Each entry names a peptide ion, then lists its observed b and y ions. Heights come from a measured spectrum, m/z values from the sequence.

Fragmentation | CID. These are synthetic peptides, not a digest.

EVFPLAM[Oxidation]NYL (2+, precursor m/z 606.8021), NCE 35
229.118 ... 11 b2
295.165 ... 5 y2
376.187 ... 35 b3
409.208 ... 8 y3
473.239 ... 2 b4
556.244 ... 27 y4
586.324 ... 24 b5
627.281 ... 19 y5
657.361 ... 31 b6
804.396 ... 15 b7
837.417 ... 100 y7
918.439 ... 14 b8
984.486 ... 3 y8
1081.502 ... 25 b9

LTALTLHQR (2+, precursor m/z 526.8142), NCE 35
175.119 ... 4 y1
215.139 ... 8 b2
277.164 ... 3 y4²⁺
286.176 ... 16 b3
303.178 ... 26 y2
327.688 ... 9 y5²⁺
375.729 ... 5 b7²⁺
384.230 ... 17 y6²⁺
399.260 ... 7 b4
419.748 ... 78 y7²⁺
439.758 ... 3 b8²⁺
440.236 ... 49 y3
470.272 ... 53 y8²⁺
500.308 ... 10 b5
553.320 ... 43 y4
613.392 ... 7 b6
654.368 ... 100 y5
750.451 ... 21 b7
767.452 ... 33 y6
838.489 ... 46 y7
878.509 ... 7 b8
939.537 ... 4 y8

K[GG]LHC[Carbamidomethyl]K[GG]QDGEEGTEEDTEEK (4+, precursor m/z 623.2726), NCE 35
253.626 ... 3 y4²⁺
276.155 ... 35 y2
299.157 ... 3 b5³⁺
311.140 ... 2 y5²⁺
327.163 ... 4 b4²⁺
341.843 ... 3 b6³⁺
356.229 ... 9 b2
375.661 ... 6 y6²⁺
399.193 ... 3 b8³⁺
405.198 ... 14 y3
440.183 ... 13 y7²⁺
442.207 ... 10 b9³⁺
448.232 ... 11 b5²⁺
485.221 ... 33 b10³⁺
490.706 ... 24 y8²⁺
504.228 ... 16 b11³⁺
506.246 ... 47 y4
512.261 ... 36 b6²⁺
519.217 ... 15 y9²⁺
537.911 ... 68 b12³⁺
569.775 ... 47 b7²⁺
580.925 ... 100 b13³⁺
583.738 ... 29 y10²⁺
598.285 ... 47 b8²⁺
613.257 ... 15 y15³⁺
623.939 ... 1 b14³⁺
648.260 ... 4 y11²⁺
653.319 ... 8 b4
662.282 ... 19 b15³⁺
662.807 ... 67 b9²⁺
666.601 ... 8 y16³⁺
676.770 ... 14 y12²⁺
695.964 ... 37 b16³⁺
712.287 ... 5 y17³⁺
727.328 ... 83 b10²⁺
734.284 ... 8 y13²⁺
738.978 ... 17 b17³⁺
749.982 ... 12 y18³⁺
750.315 ... 98 y6
755.839 ... 43 b11²⁺
781.992 ... 29 b18³⁺
798.313 ... 19 y14²⁺
806.363 ... 72 b12²⁺
870.884 ... 36 b13²⁺
879.358 ... 43 y7
935.405 ... 5 b14²⁺
980.405 ... 4 y8
999.397 ... 1 y16²⁺
1037.427 ... 4 y9
1043.443 ... 2 b16²⁺
1067.927 ... 2 y17²⁺
1138.542 ... 1 b7

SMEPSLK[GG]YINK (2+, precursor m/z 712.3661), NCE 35
219.080 ... 5 b2
261.156 ... 10 y2
348.122 ... 14 b3
374.240 ... 5 y3
445.175 ... 2 b4
490.282 ... 3 y7²⁺
532.207 ... 2 b5
537.303 ... 25 y4
538.809 ... 100 y8²⁺
582.292 ... 1 b9²⁺
603.330 ... 20 y9²⁺
639.313 ... 2 b10²⁺
645.291 ... 5 b6
668.850 ... 20 y10²⁺
779.441 ... 16 y5
887.429 ... 22 b7
892.525 ... 5 y6
979.557 ... 4 y7
1050.492 ... 5 b8
1076.610 ... 62 y8
1163.577 ... 9 b9
1205.652 ... 8 y9
1277.620 ... 8 b10

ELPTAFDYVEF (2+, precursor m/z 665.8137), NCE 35
243.134 ... 5 b2
295.129 ... 32 y2
340.187 ... 4 b3
394.197 ... 25 y3
441.234 ... 9 b4
512.271 ... 40 b5
557.261 ... 49 y4
659.340 ... 63 b6
672.288 ... 55 y5
774.367 ... 43 b7
819.356 ... 53 y6
890.393 ... 13 y7
937.430 ... 41 b8
991.441 ... 3 y8
1036.499 ... 81 b9
1088.494 ... 5 y9
1165.541 ... 100 b10

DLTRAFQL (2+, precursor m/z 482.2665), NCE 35
229.118 ... 12 b2
260.160 ... 16 y2
330.166 ... 3 b3
352.690 ... 3 b6²⁺
368.211 ... 1 y6²⁺
407.229 ... 28 y3
416.719 ... 100 b7²⁺
557.304 ... 13 b5
634.367 ... 6 y5
704.373 ... 38 b6
735.415 ... 28 y6
832.431 ... 39 b7